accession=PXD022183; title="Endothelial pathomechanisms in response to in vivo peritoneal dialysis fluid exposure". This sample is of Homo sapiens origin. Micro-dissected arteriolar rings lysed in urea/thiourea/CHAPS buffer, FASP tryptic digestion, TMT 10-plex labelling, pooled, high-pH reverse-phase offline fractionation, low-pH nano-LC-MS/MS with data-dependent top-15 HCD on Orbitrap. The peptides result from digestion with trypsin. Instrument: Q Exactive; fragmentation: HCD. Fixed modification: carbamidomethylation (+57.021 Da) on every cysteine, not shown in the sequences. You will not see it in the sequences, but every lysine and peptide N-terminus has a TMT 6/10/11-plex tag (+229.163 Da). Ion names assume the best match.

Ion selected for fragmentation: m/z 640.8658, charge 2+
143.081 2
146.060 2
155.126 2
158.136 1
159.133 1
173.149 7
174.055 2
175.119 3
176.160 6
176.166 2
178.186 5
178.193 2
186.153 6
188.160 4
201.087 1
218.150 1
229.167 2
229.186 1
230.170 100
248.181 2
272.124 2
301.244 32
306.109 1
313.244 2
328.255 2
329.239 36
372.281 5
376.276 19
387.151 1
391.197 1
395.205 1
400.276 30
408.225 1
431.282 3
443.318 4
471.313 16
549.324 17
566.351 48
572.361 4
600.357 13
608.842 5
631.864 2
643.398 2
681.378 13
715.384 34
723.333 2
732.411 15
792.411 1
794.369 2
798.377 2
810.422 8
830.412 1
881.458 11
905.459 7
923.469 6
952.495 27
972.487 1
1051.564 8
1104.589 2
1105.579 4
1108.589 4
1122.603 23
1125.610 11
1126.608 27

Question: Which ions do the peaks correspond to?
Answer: y1 +K 376.276, y2 +W(kyn) 566.351, y3 +D 681.378, y4 +E 810.422, y5 +A 881.458, y6 +A 952.495, b1 +V 329.239, b2 +A 400.276, b3 +A 471.313, b4 +E 600.357, b5 +D 715.384, b6 +W(kyn) 905.459, y2-NH3 549.324, y4-H2O 792.411, a1 301.244, a2 372.281, a3 443.318, a4 572.361, precursor-H2O(2+) 631.864, int. AA 143.081, int. AE 201.087, int. AAE 272.124, int. DW(kyn) 306.109, int. AAED 387.151, whole tag 230.170

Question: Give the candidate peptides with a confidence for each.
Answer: VAAEDW(kyn)K (confidence 90%)

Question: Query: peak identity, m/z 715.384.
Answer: m/z: 715.384 | Ion: b5 | Description: the first 5 residues (VAAED), charge 1+

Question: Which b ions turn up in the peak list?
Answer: b1, b2, b3, b4, b5 and b6.